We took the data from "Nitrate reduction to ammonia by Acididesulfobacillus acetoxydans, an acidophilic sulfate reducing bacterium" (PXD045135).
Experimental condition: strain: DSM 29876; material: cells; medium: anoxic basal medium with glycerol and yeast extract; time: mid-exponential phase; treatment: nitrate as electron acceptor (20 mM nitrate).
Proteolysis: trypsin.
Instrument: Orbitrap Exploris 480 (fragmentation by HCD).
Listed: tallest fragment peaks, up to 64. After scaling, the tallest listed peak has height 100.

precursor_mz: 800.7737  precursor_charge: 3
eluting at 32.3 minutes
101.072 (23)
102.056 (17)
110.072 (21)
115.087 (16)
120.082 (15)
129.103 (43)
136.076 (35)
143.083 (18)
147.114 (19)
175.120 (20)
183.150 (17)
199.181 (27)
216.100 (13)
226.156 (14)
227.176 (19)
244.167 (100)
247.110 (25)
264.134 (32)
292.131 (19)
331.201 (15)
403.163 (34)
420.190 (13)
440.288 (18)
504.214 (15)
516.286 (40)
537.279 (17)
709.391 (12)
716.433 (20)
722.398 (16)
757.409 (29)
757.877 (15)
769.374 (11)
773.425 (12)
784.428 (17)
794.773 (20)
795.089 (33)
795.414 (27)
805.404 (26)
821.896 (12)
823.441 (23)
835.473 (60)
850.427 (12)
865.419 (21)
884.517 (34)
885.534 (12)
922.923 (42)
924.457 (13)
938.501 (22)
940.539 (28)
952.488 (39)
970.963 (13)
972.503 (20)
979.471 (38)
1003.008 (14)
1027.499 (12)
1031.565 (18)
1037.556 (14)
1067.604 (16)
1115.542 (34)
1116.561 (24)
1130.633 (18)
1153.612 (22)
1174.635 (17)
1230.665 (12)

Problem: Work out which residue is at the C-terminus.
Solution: K, that is, lysine.

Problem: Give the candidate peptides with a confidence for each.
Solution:
#1 QYQTPIPVSVLHVTYAYPVPK | 99%

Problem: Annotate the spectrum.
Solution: a1 (101.072) | imm H (110.072) | y1-H2O (129.103) | imm Y (136.076) | y1 (147.114) | y2-H2O (226.156) | y2 (244.167) | a2 (264.134) | b2 (292.131) | b3-NH3 (403.163) | b3 (420.190) | y4 (440.288) | b4-NH3 (504.214) | b14-H2O^2+ (773.425) | p-H2O^3+ (794.773) | p-NH3^3+ (795.089) | y15^2+ (835.473) | y8 (938.501) | y17^2+ (940.539) | b17-NH3^2+ (972.503) | y10 (1174.635)
Another precursor seems to contribute: LIVKDFPAM(+15.99)VIIDSEGNNLYETGKAQYR (4+, m/z 800.92): y1 (175.120) | b2 (227.176) | y4 (537.279) | b6 (716.433) | y6 (722.398) | y7 (823.441) | y8 (952.488) | b9 (1031.565) | b10 (1130.633)